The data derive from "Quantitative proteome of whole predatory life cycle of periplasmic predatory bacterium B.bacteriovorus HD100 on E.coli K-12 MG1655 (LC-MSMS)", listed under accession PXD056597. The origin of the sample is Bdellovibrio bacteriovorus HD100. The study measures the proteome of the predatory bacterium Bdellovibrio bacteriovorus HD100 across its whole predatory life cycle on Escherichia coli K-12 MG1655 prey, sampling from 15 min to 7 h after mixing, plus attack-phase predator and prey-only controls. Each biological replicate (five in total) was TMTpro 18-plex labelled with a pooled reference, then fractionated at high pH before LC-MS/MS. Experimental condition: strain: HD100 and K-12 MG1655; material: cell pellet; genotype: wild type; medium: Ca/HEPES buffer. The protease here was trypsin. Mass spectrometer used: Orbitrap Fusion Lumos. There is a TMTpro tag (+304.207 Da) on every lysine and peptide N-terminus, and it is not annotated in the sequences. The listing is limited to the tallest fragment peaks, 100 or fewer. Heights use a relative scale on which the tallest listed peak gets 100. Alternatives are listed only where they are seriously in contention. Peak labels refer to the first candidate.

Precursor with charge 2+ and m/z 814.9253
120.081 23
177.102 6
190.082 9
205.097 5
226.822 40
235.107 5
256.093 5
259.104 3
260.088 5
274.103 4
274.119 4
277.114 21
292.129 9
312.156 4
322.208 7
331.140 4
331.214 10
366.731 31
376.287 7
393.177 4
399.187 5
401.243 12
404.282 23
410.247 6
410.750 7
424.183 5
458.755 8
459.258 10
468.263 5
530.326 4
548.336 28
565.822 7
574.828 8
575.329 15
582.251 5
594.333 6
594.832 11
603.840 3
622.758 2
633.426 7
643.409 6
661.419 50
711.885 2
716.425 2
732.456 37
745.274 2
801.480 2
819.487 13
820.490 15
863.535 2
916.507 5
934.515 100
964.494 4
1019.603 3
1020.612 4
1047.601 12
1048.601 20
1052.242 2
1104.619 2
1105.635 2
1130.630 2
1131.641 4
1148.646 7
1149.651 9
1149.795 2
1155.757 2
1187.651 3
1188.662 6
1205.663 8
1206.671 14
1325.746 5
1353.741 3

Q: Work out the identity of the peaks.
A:
- 934.515: b7
- 661.419: b4
- 732.456: b5
- 548.336: b3
- 404.282: b1
- 120.081: Imm-F
- 277.114: y3
- 819.487: b6
- 1047.601: b8
- 292.129: int(GFS)
- 1149.651: b9 M+1
- 190.082: y2
- 1205.663: b10
- 376.287: a1
- 633.426: a4
- 1148.646: b9
- 643.409: b4-18
- 177.102: int(GF-28)
- 424.183: y4
- 256.093: int(ASD-18)
- 582.251: y6
- 205.097: int(GF)
- 916.507: b7-18
- 235.107: int(FS)
- 260.088: y3-17
- 393.177: int(TGFS)
- 530.326: b3-18
- 274.103: int(ASD)
- 274.119: int(GFS-18)
- 259.104: y3-18
- 1187.651: b10-18
- 1019.603: a8
- 1130.630: b9-18
- 801.480: b6-18

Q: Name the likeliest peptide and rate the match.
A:
1. VGSLASDITGFSGN, probability 99%

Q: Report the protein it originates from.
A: Putative Flagellin Flp1-like domain-containing protein (Bd0119, Q6MRG6), residues 49 to 62.

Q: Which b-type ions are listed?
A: b1, b3, b4, b5, b6, b7, b8, b9 and b10.

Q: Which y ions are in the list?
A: y2, y3, y4 and y6.